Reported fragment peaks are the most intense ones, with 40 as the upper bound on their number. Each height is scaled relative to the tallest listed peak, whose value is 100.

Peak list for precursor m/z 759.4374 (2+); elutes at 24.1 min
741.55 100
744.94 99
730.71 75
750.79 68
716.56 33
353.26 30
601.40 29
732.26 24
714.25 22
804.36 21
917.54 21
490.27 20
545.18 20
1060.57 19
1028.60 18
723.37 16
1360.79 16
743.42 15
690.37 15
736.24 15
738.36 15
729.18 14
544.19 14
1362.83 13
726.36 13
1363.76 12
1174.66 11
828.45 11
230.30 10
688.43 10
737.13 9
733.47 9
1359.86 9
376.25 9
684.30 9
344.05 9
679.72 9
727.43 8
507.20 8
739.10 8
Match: [TMT6plex]-NSK[Acetyl]INAENK[TMT6plex]
Confidence: very high
Formula: C59[13C]8H114N16[15N]2O21 | Calculated mass: 1516.8615 Da | Share of listed intensity explained: 30% | Backbone bonds with an ion: 7 of 8 | Species: Homo sapiens | Precursor neutral mass: 1516.860 Da | Stretches of unproven order: A6-E7
Peak assignments:
741.55 100 ?
744.94 99 ?
730.71 75 ?
750.79 68 parent-H2O(2+)
716.56 33 ?
353.26 30 ?
601.40 29 b3
732.26 24 ?
714.25 22 b4
804.36 21 y5
917.54 21 y6
490.27 20 y2
545.18 20 ?
1060.57 19 ?
1028.60 18 b7
723.37 16 ?
1360.79 16 ?
743.42 15 ?
690.37 15 y4
736.24 15 ?
738.36 15 ?
729.18 14 ?
544.19 14 y7(2+)
1362.83 13 ?
726.36 13 ?
1363.76 12 ?
1174.66 11 y8
828.45 11 b5
230.30 10 ?
688.43 10 ?
737.13 9 ?
733.47 9 ?
1359.86 9 ?
376.25 9 y1
684.30 9 ?
344.05 9 b1
679.72 9 ?
727.43 8 ?
507.20 8 ?
739.10 8 ?

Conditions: The sample originates from Homo sapiens. Digestion protease: trypsin. The measurements used Orbitrap Fusion as the mass spectrometer and CID for fragmentation. Fragments were measured at unit resolution, so match them within 0.5 m/z.